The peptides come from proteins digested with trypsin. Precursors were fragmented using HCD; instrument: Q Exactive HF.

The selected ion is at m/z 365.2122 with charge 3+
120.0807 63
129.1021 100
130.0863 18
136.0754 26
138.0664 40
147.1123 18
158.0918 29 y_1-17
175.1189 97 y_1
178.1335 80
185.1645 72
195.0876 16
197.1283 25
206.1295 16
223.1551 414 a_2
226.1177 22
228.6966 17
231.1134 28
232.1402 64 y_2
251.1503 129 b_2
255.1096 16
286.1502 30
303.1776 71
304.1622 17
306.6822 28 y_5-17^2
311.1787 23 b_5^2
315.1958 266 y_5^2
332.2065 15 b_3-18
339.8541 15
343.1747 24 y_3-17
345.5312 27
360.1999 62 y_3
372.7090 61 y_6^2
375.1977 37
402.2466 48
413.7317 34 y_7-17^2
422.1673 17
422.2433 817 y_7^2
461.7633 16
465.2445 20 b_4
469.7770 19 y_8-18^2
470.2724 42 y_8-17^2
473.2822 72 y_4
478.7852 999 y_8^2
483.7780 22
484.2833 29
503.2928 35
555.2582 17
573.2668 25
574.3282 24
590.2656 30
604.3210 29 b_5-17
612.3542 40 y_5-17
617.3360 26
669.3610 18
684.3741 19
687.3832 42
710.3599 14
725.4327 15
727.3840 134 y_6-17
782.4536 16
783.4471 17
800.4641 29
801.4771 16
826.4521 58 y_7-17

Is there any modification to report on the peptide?
No, there is none to report.

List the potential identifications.
HIVDRLQGR
Confidence: confident

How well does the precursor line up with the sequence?
A theoretical m/z of 365.2124 puts the error at -0.4 ppm.

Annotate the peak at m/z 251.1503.
The annotation at m/z 251.1503 is b_2, which stands for the first 2 residues (HI), charge 1+.

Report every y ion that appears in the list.
y1, y2, y3, y4, y5, y6, y7 and y8.

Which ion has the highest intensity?
What appears at m/z 478.7852 is y_8^2, namely the last 8 residues (IVDRLQGR), charge 2+.